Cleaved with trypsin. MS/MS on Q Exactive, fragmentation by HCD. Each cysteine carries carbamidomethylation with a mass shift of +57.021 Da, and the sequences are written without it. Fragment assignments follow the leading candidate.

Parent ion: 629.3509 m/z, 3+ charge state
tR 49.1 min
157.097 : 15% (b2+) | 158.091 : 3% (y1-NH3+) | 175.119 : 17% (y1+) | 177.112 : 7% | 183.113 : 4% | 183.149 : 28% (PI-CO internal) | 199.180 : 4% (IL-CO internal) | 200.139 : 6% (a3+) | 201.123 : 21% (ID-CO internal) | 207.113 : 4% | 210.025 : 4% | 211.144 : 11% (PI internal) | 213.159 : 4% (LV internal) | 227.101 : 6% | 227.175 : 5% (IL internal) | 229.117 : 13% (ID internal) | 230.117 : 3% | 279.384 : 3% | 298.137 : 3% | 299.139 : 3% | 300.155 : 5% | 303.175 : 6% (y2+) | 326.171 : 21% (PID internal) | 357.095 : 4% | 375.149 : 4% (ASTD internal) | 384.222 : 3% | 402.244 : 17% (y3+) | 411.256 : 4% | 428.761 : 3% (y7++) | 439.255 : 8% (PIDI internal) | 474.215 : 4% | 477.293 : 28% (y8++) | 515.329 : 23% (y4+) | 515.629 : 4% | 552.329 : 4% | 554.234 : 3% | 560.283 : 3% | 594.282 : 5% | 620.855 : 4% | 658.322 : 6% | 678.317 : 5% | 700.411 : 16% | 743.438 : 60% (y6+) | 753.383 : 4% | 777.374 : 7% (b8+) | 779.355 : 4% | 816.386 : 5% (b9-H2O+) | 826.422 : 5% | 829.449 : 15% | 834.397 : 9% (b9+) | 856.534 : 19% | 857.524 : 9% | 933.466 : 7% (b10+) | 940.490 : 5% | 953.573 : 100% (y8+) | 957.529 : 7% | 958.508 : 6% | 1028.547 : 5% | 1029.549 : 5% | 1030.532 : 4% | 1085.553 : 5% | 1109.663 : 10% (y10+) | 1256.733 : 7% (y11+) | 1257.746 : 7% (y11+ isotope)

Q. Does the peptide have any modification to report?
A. None.

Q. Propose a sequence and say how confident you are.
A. GVASTDVFGVPIDILVQR 0.99

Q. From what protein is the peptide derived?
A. Uncharacterized Rho GTPase-activating protein At5g61530 (LOC104216851, A0A1U7VTP0, Nicotiana sylvestris), residues 130 to 147; it is shared, with other genes numbering 2.

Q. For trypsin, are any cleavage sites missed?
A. Missed sites: 0.

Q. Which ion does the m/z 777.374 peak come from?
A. m/z 777.374 is due to b8+, that is, the first 8 residues (GVASTDVF), charge 1+.